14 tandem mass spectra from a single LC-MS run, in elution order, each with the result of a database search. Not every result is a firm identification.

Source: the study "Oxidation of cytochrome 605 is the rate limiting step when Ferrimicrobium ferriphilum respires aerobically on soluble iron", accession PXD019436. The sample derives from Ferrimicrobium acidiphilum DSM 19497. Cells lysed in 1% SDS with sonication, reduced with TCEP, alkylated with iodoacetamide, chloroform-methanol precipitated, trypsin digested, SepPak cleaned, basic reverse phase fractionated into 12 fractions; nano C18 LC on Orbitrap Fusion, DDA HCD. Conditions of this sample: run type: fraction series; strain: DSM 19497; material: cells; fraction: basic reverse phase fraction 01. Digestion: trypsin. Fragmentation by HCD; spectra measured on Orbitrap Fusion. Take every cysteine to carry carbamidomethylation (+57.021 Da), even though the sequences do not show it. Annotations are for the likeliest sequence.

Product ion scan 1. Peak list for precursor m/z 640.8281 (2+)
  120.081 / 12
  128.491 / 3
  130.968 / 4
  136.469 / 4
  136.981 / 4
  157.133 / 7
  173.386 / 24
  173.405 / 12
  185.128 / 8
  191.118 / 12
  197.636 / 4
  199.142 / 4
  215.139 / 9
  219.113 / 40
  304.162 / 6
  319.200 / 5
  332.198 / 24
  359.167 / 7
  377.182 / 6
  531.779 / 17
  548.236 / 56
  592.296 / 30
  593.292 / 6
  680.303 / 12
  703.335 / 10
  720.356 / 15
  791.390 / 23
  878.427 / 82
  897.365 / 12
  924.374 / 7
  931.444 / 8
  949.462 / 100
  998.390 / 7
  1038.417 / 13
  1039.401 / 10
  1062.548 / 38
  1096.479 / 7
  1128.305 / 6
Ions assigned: 319.200 = y3+ +TAK; 592.296 = y6+ +GTD; 720.356 = y7+ +Q; 791.390 = y8+ +A; 878.427 = y9+ +S; 949.462 = y10+ +A; 1062.548 = y11+ +I; 531.779 = y11++; 219.113 = b2+ +FA; 332.198 = b3+ +I; 703.335 = y7-NH3+; 931.444 = y10-H2O+; 191.118 = a2+; 157.133 = internal AI-CO; 185.128 = internal AI; 120.081 = Imm-F
Ranked matches:
1. FAIASAQGTDTAK [99%]

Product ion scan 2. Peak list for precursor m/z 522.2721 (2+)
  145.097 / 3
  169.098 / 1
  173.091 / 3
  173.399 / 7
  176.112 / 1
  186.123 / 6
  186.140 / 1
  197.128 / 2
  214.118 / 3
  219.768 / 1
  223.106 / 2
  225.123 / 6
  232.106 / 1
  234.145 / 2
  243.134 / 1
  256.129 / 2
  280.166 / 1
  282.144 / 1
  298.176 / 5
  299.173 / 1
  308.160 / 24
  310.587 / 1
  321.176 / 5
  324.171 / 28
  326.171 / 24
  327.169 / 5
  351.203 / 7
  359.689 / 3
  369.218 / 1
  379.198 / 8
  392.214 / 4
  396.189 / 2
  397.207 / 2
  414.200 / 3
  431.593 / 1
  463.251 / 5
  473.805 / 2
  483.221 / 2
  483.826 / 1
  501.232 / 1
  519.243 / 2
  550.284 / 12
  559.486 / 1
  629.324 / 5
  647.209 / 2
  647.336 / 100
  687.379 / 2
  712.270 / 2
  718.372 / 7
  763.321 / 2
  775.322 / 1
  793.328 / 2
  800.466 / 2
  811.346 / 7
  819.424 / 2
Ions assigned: none made
Ranked matches: none found

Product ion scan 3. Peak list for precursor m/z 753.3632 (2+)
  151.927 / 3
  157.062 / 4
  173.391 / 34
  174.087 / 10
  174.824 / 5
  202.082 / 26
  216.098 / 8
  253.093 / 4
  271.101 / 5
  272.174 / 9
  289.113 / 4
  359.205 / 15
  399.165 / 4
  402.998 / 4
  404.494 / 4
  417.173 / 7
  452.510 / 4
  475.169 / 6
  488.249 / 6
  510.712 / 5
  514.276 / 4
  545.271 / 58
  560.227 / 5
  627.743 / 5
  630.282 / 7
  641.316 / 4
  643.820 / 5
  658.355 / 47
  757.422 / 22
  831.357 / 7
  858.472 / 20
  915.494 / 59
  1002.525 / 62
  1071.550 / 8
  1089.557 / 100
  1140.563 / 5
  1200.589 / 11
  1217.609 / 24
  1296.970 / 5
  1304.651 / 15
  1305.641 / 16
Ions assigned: 272.174 = y2+ +PR; 359.205 = y3+ +S; 488.249 = y4+ +E; 545.271 = y5+ +G; 658.355 = y6+ +I; 757.422 = y7+ +V; 858.472 = y8+ +T; 915.494 = y9+ +G; 1002.525 = y10+ +S; 1089.557 = y11+ +S; 1217.609 = y12+ +Q; 1304.651 = y13+ +S; 202.082 = b2+ +NS; 289.113 = b3+ +S; 417.173 = b4+ +Q; 1071.550 = y11-H2O+; 1200.589 = y12-NH3+; 643.820 = y13-H2O++; 271.101 = b3-H2O+; 399.165 = b4-H2O+; 831.357 = b9-NH3+; 174.087 = a2+; 216.098 = internal SQ
Ranked matches:
1. NSSQSSGTVIGESPR [99%]

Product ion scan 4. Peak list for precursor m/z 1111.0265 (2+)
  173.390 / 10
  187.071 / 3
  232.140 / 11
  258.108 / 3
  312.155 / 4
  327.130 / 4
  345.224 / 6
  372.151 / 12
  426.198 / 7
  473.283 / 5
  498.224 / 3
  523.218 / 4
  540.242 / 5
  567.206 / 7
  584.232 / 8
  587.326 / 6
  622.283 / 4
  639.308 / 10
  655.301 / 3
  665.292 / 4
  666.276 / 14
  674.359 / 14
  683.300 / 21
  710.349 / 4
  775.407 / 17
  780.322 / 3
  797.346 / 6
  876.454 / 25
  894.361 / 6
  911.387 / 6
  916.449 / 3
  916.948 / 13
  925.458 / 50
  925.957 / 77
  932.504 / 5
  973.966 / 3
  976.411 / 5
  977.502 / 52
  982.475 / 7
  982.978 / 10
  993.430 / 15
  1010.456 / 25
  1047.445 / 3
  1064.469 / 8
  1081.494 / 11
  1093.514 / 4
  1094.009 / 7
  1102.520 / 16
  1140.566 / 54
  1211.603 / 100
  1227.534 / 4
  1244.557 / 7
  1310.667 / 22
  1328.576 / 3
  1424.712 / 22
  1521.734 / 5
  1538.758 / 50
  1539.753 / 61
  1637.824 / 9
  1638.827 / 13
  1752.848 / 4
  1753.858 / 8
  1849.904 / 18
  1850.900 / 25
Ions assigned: 232.140 = y2+ +GR; 345.224 = y3+ +L; 473.283 = y4+ +Q; 587.326 = y5+ +N; 674.359 = y6+ +S; 775.407 = y7+ +T; 876.454 = y8+ +T; 977.502 = y9+ +T; 1140.566 = y10+ +Y; 1211.603 = y11+ +A; 1310.667 = y12+ +V; 1424.712 = y13+ +N; 1538.758 = y14+ +N; 1637.824 = y15+ +V; 1752.848 = y16+ +D; 1849.904 = y17+ +P; 925.458 = y17++; 982.475 = y18++ +N; 187.071 = b2+ +AD; 258.108 = b3+ +A; 372.151 = b4+ +N; 584.232 = b6+ +PD; 683.300 = b7+ +V; 797.346 = b8+ +N; 911.387 = b9+ +N; 1010.456 = b10+ +V; 1081.494 = b11+ +A; 1244.557 = b12+ +Y; 1521.734 = y14-NH3+; 916.449 = y17-H2O++; 916.948 = y17-NH3++; 973.966 = y18-NH3++; 567.206 = b6-NH3+; 665.292 = b7-H2O+; 666.276 = b7-NH3+; 780.322 = b8-NH3+; 894.361 = b9-NH3+; 993.430 = b10-NH3+; 1064.469 = b11-NH3+; 1227.534 = b12-NH3+; 1328.576 = b13-NH3+; 655.301 = a7+; 1102.520 = p-NH3++; 312.155 = internal PDV; 327.130 = internal NPD; 426.198 = internal NPDV; 540.242 = internal PDVNN; 639.308 = internal PDVNNV; 925.957 = y17++ isotope; 982.978 = y18++ isotope; 1539.753 = y14+ isotope; 1638.827 = y15+ isotope; 1753.858 = y16+ isotope; 1850.900 = y17+ isotope
Ranked matches:
1. ADANPDVNNVAYTTTSNQLGR [99%]

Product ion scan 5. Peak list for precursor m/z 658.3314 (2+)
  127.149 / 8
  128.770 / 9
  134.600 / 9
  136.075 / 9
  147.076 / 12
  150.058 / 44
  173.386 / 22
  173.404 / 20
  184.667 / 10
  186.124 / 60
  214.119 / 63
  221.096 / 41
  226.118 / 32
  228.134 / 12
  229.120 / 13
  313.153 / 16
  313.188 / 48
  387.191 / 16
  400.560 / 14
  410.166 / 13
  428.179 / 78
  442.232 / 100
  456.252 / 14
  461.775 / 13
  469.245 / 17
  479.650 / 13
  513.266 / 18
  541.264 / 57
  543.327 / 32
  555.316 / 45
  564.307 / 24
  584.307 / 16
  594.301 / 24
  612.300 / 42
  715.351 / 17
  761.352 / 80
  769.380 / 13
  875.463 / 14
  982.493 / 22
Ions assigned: none made
Ranked matches: unassigned

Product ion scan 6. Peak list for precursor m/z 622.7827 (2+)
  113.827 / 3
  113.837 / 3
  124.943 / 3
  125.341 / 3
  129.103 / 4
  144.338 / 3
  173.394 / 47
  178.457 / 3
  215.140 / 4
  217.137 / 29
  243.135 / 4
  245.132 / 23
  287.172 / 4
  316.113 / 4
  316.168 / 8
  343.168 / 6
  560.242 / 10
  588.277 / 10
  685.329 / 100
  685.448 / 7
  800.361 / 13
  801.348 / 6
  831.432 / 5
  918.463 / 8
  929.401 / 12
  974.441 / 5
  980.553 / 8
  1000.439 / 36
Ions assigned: 588.277 = y5+; 685.329 = y6+ +P; 343.168 = y6++; 800.361 = y7+ +D; 929.401 = y8+ +E; 1000.439 = y9+ +A; 245.132 = b2+ +ML; 316.168 = b3+ +A; 560.242 = b5+ +ED; 217.137 = a2+; 316.113 = internal AED
Ranked matches:
1. MLAEDPPNSDR [99%]

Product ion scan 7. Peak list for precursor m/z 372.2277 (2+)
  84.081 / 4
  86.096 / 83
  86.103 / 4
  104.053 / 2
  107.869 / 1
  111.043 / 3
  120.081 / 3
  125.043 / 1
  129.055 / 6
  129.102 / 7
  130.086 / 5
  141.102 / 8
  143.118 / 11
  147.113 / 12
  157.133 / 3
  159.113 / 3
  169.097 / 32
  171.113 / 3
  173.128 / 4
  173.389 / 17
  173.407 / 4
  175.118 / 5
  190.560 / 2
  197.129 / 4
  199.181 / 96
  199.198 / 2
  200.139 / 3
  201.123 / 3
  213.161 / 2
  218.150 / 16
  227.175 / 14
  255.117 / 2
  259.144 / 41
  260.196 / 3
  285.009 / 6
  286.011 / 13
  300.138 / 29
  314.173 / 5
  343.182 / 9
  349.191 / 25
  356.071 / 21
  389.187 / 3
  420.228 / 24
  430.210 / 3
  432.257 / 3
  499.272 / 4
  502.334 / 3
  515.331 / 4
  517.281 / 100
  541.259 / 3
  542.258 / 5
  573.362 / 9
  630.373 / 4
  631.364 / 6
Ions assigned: 147.113 = y1+ +K; 218.150 = y2+ +A; 349.191 = y3+ +M; 420.228 = y4+ +A; 517.281 = y5+ +P; 259.144 = y5++; 227.175 = b2+ +LI; 129.102 = y1-H2O+; 130.086 = y1-NH3+; 200.139 = y2-H2O+; 201.123 = y2-NH3+; 199.181 = a2+; 141.102 = internal PA-CO; 169.097 = internal PA; 300.138 = internal PAM; 84.081 = Imm-K-NH3; 86.096 = Imm-L/I; 104.053 = Imm-M
Ranked matches:
1. LIPAMAK [99%]

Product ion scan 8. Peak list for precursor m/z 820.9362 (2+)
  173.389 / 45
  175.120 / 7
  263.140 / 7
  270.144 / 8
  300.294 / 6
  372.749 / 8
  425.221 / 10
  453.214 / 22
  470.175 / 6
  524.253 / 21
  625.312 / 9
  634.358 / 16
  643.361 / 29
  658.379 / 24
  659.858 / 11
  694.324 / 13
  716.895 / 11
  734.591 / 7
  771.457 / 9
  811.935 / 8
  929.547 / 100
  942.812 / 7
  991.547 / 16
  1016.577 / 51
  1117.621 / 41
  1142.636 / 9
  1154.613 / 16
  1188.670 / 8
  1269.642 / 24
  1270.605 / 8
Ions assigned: 175.120 = y1+ +R; 929.547 = y9+; 1016.577 = y10+ +S; 1117.621 = y11+ +T; 1188.670 = y12+ +A; 643.361 = y13++ +P; 716.895 = y14++ +F; 453.214 = b4+; 524.253 = b5+ +A; 634.358 = y13-H2O++; 694.324 = b7-H2O+; 425.221 = a4+; 811.935 = p-H2O++; 270.144 = internal PAT
Ranked matches:
1. (-17.03)-QPFPATSPGSISSLLR [90%]

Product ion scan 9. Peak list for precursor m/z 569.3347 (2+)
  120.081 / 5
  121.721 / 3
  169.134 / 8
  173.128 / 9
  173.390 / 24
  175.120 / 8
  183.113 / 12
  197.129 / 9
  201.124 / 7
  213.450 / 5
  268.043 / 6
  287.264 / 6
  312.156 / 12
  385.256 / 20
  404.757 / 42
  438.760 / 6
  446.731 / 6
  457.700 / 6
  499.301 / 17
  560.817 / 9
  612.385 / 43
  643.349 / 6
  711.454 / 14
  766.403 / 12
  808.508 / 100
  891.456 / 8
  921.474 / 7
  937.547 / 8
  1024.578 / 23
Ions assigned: 175.120 = y1+ +R; 385.256 = y3+ +PI; 499.301 = y4+ +N; 612.385 = y5+ +L; 711.454 = y6+ +V; 808.508 = y7+ +P; 404.757 = y7++; 937.547 = y8+ +E; 1024.578 = y9+ +S; 201.124 = b2+ +LS; 183.113 = b2-H2O+; 312.156 = b3-H2O+; 173.128 = a2+; 169.134 = internal PV-CO; 197.129 = internal PV
Ranked matches:
1. LSEPVLNPIR [99%]

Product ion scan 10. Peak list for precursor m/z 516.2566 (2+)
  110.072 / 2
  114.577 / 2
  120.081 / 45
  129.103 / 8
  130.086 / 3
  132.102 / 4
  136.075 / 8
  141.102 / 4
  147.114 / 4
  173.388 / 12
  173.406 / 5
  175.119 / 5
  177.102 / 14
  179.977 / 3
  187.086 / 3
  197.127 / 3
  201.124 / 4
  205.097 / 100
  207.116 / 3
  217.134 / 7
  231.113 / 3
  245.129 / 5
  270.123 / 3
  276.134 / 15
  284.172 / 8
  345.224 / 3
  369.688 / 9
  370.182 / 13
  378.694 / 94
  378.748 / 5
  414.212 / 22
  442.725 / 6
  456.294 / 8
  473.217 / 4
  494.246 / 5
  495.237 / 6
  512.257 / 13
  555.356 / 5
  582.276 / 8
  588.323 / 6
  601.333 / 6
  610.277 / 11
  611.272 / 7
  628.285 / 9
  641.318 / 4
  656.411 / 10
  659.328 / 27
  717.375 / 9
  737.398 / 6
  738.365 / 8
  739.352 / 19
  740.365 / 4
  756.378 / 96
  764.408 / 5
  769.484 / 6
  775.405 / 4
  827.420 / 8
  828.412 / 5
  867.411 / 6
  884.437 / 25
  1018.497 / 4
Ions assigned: 147.114 = y1+ +K; 284.172 = y2+ +H; 512.257 = y4+ +NN; 659.328 = y5+ +F; 756.378 = y6+ +P; 378.694 = y6++; 827.420 = y7+ +A; 414.212 = y7++; 884.437 = y8+ +G; 442.725 = y8++; 205.097 = b2+ +FG; 276.134 = b3+ +A; 129.103 = y1-H2O+; 130.086 = y1-NH3+; 494.246 = y4-H2O+; 495.237 = y4-NH3+; 739.352 = y6-NH3+; 370.182 = y6-NH3++; 867.411 = y8-NH3+; 187.086 = b2-H2O+; 177.102 = a2+; 217.134 = internal PF-CO; 245.129 = internal PF; 473.217 = internal PFNN; 610.277 = internal PFNNH; 110.072 = Imm-H; 120.081 = Imm-F
Ranked matches:
1. FGAPFNNHK [99%]

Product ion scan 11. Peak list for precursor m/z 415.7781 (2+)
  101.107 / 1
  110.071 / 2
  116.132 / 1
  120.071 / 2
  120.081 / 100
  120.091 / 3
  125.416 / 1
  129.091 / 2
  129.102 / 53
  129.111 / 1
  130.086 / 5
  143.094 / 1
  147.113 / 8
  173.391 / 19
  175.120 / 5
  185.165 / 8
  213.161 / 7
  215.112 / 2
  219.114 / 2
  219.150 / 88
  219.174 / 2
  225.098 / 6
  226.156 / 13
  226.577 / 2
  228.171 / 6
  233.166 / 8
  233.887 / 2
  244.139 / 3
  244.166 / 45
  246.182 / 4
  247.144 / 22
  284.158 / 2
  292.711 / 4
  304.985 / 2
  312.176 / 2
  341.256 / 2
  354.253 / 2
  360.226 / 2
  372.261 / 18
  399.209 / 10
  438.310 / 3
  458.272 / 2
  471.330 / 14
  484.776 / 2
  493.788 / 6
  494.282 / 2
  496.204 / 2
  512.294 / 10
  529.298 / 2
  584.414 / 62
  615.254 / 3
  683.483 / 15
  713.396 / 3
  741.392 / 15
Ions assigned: 147.113 = y1+ +K; 244.166 = y2+ +P; 372.261 = y3+ +K; 471.330 = y4+ +V; 584.414 = y5+ +L; 292.711 = y5++; 683.483 = y6+ +V; 247.144 = b2+ +FV; 360.226 = b3+ +L; 129.102 = y1-H2O+; 130.086 = y1-NH3+; 226.156 = y2-H2O+; 354.253 = y3-H2O+; 219.150 = a2+; 185.165 = internal VL-CO; 213.161 = internal VL; 228.171 = internal VK; 341.256 = internal LVK; 438.310 = internal LVKP; 101.107 = Imm-K; 120.081 = Imm-F
Ranked matches:
1. FVLVKPK [99%]

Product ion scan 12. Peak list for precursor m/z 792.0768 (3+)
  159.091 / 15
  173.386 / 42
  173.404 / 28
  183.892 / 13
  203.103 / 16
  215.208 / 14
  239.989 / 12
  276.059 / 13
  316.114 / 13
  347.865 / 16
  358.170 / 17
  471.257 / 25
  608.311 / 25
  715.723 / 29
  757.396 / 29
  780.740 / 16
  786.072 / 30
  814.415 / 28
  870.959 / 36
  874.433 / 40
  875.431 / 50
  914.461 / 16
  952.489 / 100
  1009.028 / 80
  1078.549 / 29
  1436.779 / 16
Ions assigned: 1078.549 = y11+; 608.311 = y12++ +H; 757.396 = y16++; 814.415 = y17++ +N; 870.959 = y18++ +I; 952.489 = y19++ +Y; 1009.028 = y20++ +L; 715.723 = y21+++ +K; 358.170 = b3+ +NDK; 471.257 = b4+ +L; 786.072 = p-H2O+++; 159.091 = Imm-W
Ranked matches:
1. NDKLYINAGGIHGSGLSVTSGWK [90%]

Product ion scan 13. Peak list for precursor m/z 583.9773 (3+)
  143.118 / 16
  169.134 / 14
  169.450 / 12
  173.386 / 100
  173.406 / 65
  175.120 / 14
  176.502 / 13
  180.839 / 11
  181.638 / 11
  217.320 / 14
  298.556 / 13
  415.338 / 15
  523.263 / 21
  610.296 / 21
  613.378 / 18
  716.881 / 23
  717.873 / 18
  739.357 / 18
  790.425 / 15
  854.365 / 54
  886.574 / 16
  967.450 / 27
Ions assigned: 175.120 = y1+ +R; 523.263 = y4+ +GYQ; 610.296 = y5+ +S; 854.365 = y7+ +DE; 967.450 = y8+ +I; 716.881 = y13++; 143.118 = a2+
Ranked matches:
1. GIFPVIGVIDESGYQR [90%]

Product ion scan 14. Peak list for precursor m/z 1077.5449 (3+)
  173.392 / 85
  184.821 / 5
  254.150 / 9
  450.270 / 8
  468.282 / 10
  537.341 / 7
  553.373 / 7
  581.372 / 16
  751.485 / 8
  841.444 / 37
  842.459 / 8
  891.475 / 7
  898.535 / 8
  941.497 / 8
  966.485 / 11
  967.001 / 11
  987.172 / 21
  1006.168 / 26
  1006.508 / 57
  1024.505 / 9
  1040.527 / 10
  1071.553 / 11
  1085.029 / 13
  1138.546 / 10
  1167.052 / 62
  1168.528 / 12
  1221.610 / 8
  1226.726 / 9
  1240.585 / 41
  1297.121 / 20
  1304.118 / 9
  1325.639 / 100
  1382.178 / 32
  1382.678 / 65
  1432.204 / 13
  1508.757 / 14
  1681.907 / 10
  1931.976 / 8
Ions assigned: 1681.907 = y15+; 841.444 = y15++; 1931.976 = y17+ +SY; 966.485 = y17++; 1138.546 = y20++ +NDD; 1167.052 = y21++ +G; 1240.585 = y22++ +F; 1297.121 = y23++ +L; 1325.639 = y24++ +G; 1382.178 = y25++ +L; 1508.757 = y28++ +GPV; 1006.168 = y28+++; 468.282 = b5+; 581.372 = b6+ +L; 751.485 = b8+ +GL; 898.535 = b9+ +F; 254.150 = b3-H2O+; 450.270 = b5-H2O+; 553.373 = a6+; 1071.553 = p-H2O+++; 1006.508 = y28+++ isotope; 1382.678 = y25++ isotope
Ranked matches:
1. LTGPVLGLFGNDDSYPGPDEVNRLDEVLTK [90%]